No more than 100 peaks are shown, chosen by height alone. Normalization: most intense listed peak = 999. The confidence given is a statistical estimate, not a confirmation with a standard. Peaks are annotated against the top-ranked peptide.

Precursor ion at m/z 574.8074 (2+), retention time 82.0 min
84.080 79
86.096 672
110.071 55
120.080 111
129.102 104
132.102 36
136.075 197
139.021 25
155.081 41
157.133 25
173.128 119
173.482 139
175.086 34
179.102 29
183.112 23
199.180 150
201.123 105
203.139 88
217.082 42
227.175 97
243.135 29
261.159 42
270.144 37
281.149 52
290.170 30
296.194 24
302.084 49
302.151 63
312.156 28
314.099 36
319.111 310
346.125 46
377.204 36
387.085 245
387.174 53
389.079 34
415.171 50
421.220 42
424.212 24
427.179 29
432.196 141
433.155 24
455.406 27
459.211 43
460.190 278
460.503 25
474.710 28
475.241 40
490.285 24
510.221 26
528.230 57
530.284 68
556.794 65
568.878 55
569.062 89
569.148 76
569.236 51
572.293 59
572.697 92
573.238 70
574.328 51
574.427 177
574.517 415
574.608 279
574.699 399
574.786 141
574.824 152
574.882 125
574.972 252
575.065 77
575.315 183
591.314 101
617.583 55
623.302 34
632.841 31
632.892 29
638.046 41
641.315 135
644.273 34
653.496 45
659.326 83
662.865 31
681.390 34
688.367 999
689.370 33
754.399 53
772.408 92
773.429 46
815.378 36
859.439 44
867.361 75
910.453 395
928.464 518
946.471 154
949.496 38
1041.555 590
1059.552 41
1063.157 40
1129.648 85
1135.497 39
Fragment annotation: 203.14 -> y2, 290.17 -> y3, 377.20 -> y4, 490.29 -> y5, 227.18 -> b2, 572.29 -> b5, 659.33 -> b6, 772.41 -> b7, 859.44 -> b8, 946.47 -> b9, 1059.55 -> b10, 641.32 -> b6-H2O, 754.40 -> b7-H2O, 928.46 -> b9-H2O, 1041.56 -> b10-H2O, 199.18 -> a2, 346.13 -> internal-TDE, 433.16 -> internal-TDES, 459.21 -> internal-LTDE, 86.10 -> L/I immonium
Potential peptides:
- ILTDESLSSLA | 99%
PTMs: none; Elemental formula: C49H85N11O20; Precursor mass error: +2.6 ppm; Explained intensity: 27%; Backbone bonds with an ion: 7 of 10; From protein: ATP synthase F(0) complex subunit C2, mitochondrial (ATP5MC2, Q06055); Taxon: Homo sapiens; Order not fixed by the main ion series: T3-E5

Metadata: This sample is of Homo sapiens origin. Recorded for this sample: run type: fraction series; strain: SK-N-MC expressing HLA-A*02:01; material: cells; health: Ewing sarcoma; treatment: untreated; extract: HLA class I peptides (bb7.2 immunoprecipitation); fraction: 2. Protease: none. The spectra were recorded on Orbitrap Fusion.